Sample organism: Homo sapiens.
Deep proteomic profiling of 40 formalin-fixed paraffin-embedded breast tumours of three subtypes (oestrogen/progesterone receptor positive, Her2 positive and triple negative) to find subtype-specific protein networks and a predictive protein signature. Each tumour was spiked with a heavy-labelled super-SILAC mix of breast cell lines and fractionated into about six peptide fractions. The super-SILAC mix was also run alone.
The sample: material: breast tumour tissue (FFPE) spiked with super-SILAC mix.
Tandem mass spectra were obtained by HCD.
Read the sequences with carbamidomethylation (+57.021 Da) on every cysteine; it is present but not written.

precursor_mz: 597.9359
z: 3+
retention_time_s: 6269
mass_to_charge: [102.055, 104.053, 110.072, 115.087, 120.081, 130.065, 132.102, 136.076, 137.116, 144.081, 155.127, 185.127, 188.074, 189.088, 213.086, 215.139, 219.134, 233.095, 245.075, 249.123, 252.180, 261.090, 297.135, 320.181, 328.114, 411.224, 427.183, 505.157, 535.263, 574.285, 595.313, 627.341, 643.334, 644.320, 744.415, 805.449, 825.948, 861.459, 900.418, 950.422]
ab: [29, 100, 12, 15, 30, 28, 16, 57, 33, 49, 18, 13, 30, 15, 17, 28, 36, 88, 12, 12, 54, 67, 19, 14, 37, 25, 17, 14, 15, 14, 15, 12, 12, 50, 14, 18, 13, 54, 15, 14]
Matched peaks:
imm. E 102.055
imm. M 104.053
imm. H 110.072
y1 132.102
internal TS 189.088
internal DP 213.086
internal IT 215.139
y2 219.134
a2 233.095
internal ED 245.075
b2 261.090
y3 320.181
internal DPD 328.114
internal PDDV 427.183
b4 505.157
y6 627.341
internal PHGHIT 643.334
y12++ 644.320
y8 861.459
Sequence: MEEDPDDVPHGHITSL (high, 90%)
Elemental formula: C75H114N20O29S
Theoretical neutral mass: 1790.7781 Da
Matched intensity: 56%
Organism: Homo sapiens
Order not fixed by the main ion series: M1-E2, E3-D4, P5-V8, P9-H10, G11-I13